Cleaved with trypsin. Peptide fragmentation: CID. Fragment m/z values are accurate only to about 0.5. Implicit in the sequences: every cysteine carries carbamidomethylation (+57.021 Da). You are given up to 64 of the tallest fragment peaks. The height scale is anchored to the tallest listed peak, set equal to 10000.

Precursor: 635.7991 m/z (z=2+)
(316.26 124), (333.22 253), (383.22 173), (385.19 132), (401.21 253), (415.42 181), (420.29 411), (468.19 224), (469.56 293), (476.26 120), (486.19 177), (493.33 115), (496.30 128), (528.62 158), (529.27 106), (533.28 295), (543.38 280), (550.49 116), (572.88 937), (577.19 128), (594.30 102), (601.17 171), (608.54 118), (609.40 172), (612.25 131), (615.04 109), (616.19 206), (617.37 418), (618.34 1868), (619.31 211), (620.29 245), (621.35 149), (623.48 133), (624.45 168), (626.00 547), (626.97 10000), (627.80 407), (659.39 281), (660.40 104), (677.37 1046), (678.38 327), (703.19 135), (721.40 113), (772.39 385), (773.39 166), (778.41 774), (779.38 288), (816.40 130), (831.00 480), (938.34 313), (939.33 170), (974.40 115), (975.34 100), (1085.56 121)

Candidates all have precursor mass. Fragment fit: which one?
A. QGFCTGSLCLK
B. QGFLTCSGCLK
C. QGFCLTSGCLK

Final answer: A, QGFCTGSLCLK. Matched b and y ions by option: 12 for A, 6 for B and 8 for C.

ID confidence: 99%
Marked peaks: 333.22: b3 | 420.29: y3 | 533.28: y4 | 543.38: y9^2 | 620.29: y5 | 626.97: parent-H2O^2 | 659.39: y6-H2O | 677.37: y6 | 678.38: y6 M+1 | 778.41: y7 | 779.38: y7 M+1 | 938.34: y8 | 939.33: y8 M+1